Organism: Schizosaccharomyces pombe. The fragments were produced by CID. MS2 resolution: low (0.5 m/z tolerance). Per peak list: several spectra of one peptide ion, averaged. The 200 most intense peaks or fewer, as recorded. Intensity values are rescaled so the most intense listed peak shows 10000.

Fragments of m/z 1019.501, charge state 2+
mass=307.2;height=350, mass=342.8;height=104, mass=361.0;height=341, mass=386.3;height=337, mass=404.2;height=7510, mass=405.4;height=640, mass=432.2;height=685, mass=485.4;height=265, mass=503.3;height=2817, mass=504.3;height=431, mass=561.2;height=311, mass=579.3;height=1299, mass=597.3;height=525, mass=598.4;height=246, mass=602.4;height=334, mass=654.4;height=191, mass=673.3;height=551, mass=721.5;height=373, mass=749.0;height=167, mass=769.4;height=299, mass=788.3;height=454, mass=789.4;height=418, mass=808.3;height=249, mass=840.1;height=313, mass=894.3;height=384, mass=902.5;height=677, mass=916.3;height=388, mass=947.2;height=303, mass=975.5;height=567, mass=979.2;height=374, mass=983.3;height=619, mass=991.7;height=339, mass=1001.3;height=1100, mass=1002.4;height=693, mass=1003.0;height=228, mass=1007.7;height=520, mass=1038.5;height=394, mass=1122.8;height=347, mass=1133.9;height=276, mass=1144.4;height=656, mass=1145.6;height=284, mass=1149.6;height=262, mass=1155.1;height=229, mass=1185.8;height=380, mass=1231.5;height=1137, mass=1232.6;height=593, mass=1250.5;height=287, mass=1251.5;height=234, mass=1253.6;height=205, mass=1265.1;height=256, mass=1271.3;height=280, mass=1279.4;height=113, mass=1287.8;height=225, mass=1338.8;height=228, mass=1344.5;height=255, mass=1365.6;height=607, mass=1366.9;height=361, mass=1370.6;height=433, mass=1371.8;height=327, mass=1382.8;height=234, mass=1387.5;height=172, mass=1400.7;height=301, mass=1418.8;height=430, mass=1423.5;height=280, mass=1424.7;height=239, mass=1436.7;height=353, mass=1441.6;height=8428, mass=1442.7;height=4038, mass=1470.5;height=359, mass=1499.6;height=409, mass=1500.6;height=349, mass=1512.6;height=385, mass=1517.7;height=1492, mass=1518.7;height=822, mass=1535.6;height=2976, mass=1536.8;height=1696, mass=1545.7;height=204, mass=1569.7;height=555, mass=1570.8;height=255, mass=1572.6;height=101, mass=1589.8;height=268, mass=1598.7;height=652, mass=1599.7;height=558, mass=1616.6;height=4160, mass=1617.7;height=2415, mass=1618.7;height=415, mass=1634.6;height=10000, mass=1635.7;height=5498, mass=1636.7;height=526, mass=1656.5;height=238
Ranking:
- FSFSGAPLSDLQDAVVPC[Carbamidomethyl]K: 99%
Calculated mass: 2036.9877 Da
Explained intensity: 70%
Bonds covered: 13 of 18
Protein match: Ribose-phosphate pyrophosphokinase 5 (SPBC3D6.06c, P87171)
Peak annotations: 307.2 is y2+, 404.2 is y3+, 405.4 is y3+ M+1, 503.3 is y4+, 504.3 is y4+ M+1, 579.3 is b6-H2O+, 597.3 is b6+, 598.4 is b6+ M+1, 602.4 is y5+, 673.3 is y6+, 788.3 is y7+, 894.3 is b9+, 916.3 is y8+, 1144.4 is y10+, 1145.6 is y10+ M+1, 1231.5 is y11+, 1250.5 is b12+, 1251.5 is b12+ M+1, 1344.5 is y12+, 1365.6 is b13+, 1436.7 is b14+, 1441.6 is y13+, 1442.7 is y13+ M+1, 1512.6 is y14+, 1517.7 is b15-H2O+, 1535.6 is b15+, 1569.7 is y15+, 1570.8 is y15+ M+1, 1616.6 is b16-H2O+, 1634.6 is b16+, 1635.7 is b16+ M+1